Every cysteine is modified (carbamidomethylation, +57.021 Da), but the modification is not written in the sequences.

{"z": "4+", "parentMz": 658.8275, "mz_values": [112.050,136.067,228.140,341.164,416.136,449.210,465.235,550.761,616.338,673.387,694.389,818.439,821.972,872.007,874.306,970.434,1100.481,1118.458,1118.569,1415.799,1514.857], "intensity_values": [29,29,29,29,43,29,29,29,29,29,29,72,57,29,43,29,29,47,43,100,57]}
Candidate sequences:
1. DANDTGSTEVQVALLTAQINHLQGH (confidence 90%)
Calculated monoisotopic mass: 2631.2889 Da
Precursor mass error: -3.0 ppm
Share of listed intensity explained: 66%
Bond coverage: 8 of 24
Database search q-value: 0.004
Organism: Escherichia coli
Fragment annotation: y3 (341.164), b4 (416.136), y8-NH3^2 (465.235), y11^2 (616.338), y7 (818.439), y15^2 (821.972), b9-NH3 (874.306), b11 (1118.458), y10 (1118.569), y13 (1415.799), y14 (1514.857)

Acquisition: Taxonomy: Escherichia coli. Recorded for this sample: extract: phosphopeptide enrichment. Protease for the digest: trypsin. Note that the instrument was TripleTOF 5600.